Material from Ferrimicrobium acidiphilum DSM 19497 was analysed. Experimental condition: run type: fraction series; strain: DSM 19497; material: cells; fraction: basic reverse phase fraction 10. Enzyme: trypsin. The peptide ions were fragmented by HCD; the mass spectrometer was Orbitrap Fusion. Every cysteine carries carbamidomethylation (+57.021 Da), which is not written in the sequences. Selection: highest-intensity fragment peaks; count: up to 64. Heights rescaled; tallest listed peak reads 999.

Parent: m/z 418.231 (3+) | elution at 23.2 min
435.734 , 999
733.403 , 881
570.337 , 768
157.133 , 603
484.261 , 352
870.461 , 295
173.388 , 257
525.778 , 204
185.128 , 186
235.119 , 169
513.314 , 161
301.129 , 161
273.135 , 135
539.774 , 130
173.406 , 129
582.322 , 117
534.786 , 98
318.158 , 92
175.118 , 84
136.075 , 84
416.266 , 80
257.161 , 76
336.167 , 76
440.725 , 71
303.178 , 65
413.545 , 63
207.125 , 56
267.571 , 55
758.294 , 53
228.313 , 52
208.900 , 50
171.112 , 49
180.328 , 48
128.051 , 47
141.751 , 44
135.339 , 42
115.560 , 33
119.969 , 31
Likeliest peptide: ALTPHYGPLQR (99%)
Molecular formula: C57H89N17O15
Backbone bonds with an ion: 9 of 10
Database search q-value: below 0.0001
Protein match: L-glutamate gamma-semialdehyde dehydrogenase (rocA2, A0A0D8FUP3)
Protein positions: 198-208
Peptide ends: one end was not made by the enzyme
Order not shown by the fragments: A1-L2
Fragment annotation:
175.118  y1
303.178  y2
416.266  y3
513.314  y4
257.161  y4^2
570.337  y5
733.403  y6
870.461  y7
435.734  y7^2
484.261  y8^2
534.786  y9^2
185.128  b2
525.778  y9-H2O^2
582.322  y10-H2O^2
157.133  a2
207.125  internal PH-CO
235.119  internal PH
273.135  internal HY-CO
301.129  internal HY
318.158  internal TPH-H2O
336.167  internal TPH
136.075  immonium Y